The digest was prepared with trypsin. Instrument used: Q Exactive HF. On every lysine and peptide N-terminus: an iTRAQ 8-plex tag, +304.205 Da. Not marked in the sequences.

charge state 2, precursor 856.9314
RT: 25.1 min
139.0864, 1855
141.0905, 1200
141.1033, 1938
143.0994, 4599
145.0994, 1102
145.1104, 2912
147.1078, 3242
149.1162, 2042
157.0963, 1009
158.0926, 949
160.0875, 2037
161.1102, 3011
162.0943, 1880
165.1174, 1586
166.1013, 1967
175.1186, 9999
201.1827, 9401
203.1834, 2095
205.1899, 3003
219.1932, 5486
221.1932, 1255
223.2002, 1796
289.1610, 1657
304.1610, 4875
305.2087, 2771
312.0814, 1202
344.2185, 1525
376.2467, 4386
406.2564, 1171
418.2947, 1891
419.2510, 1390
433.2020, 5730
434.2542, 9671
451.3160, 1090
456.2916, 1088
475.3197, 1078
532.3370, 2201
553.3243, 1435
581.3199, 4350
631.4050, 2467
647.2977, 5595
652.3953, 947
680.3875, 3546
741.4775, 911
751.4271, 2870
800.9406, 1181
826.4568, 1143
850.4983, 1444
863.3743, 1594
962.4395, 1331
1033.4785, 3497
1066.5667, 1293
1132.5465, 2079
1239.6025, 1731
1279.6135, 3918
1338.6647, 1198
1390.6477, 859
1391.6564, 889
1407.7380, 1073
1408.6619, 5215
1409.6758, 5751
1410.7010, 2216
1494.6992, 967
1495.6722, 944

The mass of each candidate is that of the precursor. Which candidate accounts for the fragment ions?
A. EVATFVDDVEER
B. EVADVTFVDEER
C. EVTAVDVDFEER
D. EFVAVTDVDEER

Candidate D: EFVAVTDVDEER.

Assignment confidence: 0.99
Peaks accounted for: 175.1186 = y1, 304.1610 = y2, 433.2020 = y3, 647.2977 = y5, 863.3743 = y7, 962.4395 = y8, 1033.4785 = y9, 1132.5465 = y10, 1279.6135 = y11, 434.2542 = b1, 581.3199 = b2, 680.3875 = b3, 751.4271 = b4, 850.4983 = b5, 1066.5667 = b7, 158.0926 = y1-NH3, 406.2564 = a1, 553.3243 = a2, 652.3953 = a3